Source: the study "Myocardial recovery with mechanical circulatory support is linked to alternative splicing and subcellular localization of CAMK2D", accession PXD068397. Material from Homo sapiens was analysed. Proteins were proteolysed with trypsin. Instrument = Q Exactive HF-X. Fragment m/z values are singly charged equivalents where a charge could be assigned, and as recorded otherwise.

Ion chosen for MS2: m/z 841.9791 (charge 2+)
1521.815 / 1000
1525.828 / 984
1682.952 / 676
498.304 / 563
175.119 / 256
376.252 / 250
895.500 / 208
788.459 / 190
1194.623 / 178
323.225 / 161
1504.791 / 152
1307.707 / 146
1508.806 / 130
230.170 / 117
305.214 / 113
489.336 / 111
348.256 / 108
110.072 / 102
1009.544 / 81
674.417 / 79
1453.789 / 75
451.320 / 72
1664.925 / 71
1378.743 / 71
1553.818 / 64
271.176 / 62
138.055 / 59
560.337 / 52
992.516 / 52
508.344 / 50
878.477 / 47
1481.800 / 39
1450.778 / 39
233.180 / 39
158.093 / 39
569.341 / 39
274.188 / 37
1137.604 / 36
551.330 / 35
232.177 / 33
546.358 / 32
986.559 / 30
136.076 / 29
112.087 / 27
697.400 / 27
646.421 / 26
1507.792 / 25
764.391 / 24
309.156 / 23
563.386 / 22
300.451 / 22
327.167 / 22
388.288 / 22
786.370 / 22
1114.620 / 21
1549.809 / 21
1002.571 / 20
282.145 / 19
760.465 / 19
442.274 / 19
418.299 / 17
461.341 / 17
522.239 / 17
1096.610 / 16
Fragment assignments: 175.119 y1, 498.304 y4, 569.341 y5, 697.400 y6, 895.500 y8, 1009.544 y9, 1137.604 y10, 1194.623 y11, 1307.707 y12, 376.252 b1, 489.336 b2, 546.358 b3, 674.417 b4, 788.459 b5, 986.559 b7, 1114.620 b8, 158.093 y1-NH3, 271.176 y2-NH3, 551.330 y5-H2O, 878.477 y8-NH3, 992.516 y9-NH3, 1096.610 b8-H2O, 348.256 a1, 461.341 a2, 646.421 a4, 760.465 a5, 1682.952 prec, 282.145 AE(-18.01)V internal, 309.156 PTQ-H2O internal, 327.167 PTQ internal, 112.087 imm. R-NH3, 305.214 cleaved tag
Call: (+304.21)-ALGQNPTQAE(-18.01)VLR
Confidence: fairly confident
Mods: a TMTpro tag on the N-terminus and dehydration on E10; Elemental formula: C67[13C]7H124N20[15N]2O22; Calculated monoisotopic mass: 1681.9436 Da; Mass error: +0.0 ppm; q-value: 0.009; Neutral mass: 1681.944 Da; Order not shown by the fragments: P6-T7, E10-L12